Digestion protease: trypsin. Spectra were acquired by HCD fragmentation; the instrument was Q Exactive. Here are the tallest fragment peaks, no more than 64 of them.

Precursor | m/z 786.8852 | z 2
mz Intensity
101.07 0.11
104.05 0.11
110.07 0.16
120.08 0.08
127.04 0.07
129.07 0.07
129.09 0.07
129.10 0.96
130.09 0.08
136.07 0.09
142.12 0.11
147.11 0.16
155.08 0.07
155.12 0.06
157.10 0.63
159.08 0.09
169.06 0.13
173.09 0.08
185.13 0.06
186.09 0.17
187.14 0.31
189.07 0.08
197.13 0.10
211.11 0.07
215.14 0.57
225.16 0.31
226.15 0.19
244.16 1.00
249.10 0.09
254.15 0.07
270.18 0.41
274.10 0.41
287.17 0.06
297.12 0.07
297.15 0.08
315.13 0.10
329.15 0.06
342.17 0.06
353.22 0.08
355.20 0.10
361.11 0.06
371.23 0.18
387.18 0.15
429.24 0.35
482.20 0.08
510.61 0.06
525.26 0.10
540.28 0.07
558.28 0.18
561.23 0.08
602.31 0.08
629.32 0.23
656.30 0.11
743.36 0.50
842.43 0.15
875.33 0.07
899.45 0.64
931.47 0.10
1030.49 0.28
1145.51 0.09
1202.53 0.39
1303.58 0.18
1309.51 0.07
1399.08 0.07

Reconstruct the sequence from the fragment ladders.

The precursor at m/z 786.8852, charge 2+, has a neutral mass of 1571.756 Da.

y fragments, read from the C-terminus, starting with one water and one proton (19.018):
y1 147.11: +128.09 = K
y2 244.16: +97.05 = P
y4 429.24: +185.08 = a gap that may be A + N, or G + Q (this step gives no order)
y5 558.28: +129.04 = E
y6 629.32: +71.04 = A
y7 743.36: +114.04 = N
y8 842.43: +99.07 = V
y9 899.45: +57.02 = G
y10 1030.49: +131.04 = M
y11 1145.51: +115.02 = D
y12 1202.53: +57.02 = G
y13 1303.58: +101.05 = T
Last y ion to MH+: 269.18 = a gap that may be L/I + R (this step gives no order)

b ions in order from the N-terminus, measured from a proton (1.007):
b? 157.10: +156.09 = a gap that may be R, or G + V (this step gives no order)
b? 270.18: +113.08 = L/I
b? 371.23: +101.05 = T

Reading, N- to C-terminus: [156.09 Da]LTGDMGVNAE[185.08 Da]PK (unresolved stretches are given as masses). Read L as L or I.

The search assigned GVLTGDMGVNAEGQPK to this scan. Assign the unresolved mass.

156.09 = GV (calculated 156.090)
185.08 = GQ (calculated 185.080)
Total: 1571.761 Da calculated, 1571.756 Da from the precursor.

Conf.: very high
Labelled peaks:
244.16,y2
129.10,a2
899.45,y9
157.10,b2
215.14,int LT
743.36,y7
270.18,b3
274.10,int TGD
1202.53,y12
429.24,y4
187.14,int LT-CO
1030.49,y10
629.32,y6
226.15,y2-H2O
1303.58,y13
558.28,y5
371.23,b4
186.09,int NA
147.11,y1
387.18,int LTGD
842.43,y8
656.30,b7-H2O
101.07,imm. Q
104.05,imm. M
355.20,y3-NH3
315.13,int NAE
525.26,b6-H2O
197.13,int LT-H2O
1145.51,y11
159.08,int TG
130.09,y1-NH3
353.22,b4-H2O
189.07,int MG
540.28,y5-H2O
297.12,int NAE-H2O
361.11,int GDMG